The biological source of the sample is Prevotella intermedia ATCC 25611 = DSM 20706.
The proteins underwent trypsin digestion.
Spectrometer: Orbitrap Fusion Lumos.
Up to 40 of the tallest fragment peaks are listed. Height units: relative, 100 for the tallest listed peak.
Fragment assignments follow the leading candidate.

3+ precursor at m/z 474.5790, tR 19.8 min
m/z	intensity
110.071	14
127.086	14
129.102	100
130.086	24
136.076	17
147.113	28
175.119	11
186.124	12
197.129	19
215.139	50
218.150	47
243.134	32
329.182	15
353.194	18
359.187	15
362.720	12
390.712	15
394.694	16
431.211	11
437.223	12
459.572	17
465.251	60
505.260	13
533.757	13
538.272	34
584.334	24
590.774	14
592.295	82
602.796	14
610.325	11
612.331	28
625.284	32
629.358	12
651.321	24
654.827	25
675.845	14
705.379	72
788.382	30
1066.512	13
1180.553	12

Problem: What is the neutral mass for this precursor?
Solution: From (m/z − 1.00728) × 3 we get 1420.715 Da.

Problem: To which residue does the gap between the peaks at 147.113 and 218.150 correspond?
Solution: Observed 71.037, residue mass 71.037, matched to alanine (A).

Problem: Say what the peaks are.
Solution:
129.102	y1-H2O
130.086	y1-NH3
136.076	Y immonium
147.113	y1
218.150	y2
329.182	y3-H2O
359.187	b3
390.712	b7-NH3 2+
538.272	b9 2+
584.334	a6
602.796	b10 2+
610.325	y10 2+
612.331	b6
625.284	y5
675.845	y11 2+

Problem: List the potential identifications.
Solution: AMRPGVK(cam)YDEAK
Confidence in the match: 0.90

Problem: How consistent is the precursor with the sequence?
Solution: Computed m/z 474.5784, giving +1.3 ppm error.